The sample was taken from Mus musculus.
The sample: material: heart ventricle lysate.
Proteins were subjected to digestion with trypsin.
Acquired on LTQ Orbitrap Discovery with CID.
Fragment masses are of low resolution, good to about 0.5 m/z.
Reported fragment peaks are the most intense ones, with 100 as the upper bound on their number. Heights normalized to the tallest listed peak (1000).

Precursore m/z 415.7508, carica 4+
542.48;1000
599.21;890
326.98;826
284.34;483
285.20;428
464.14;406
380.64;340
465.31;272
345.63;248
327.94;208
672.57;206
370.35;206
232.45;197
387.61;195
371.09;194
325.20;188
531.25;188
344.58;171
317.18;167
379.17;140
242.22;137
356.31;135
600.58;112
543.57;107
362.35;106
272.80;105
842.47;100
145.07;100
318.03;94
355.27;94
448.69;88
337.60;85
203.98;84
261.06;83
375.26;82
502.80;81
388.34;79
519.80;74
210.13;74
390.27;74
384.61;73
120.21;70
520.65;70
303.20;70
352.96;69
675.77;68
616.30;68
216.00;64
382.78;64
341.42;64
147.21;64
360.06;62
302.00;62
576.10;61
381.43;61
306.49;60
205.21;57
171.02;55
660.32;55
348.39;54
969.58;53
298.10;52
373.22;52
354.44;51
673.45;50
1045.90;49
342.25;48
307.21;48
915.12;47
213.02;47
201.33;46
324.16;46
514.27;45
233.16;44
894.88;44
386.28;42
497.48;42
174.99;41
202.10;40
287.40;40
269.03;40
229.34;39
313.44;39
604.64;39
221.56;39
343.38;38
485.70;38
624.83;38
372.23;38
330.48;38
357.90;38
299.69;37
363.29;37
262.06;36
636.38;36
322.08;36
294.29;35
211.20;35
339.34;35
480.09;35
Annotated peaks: b9²⁺ = 542.48 | b10²⁺ = 599.21 | y4 = 464.14 | y6²⁺ = 345.63 | b11²⁺ = 672.57 | b3 = 371.09 | y3 = 317.18 | b6²⁺ = 379.17 | b2 = 242.22 | b11³⁺ = 448.69 | y2 = 203.98 | b1 = 171.02 | b3 13C = 372.23
Top hit: [Carbamidomethyl]-LAEKEKVDLLFLGK (leaning, 80%)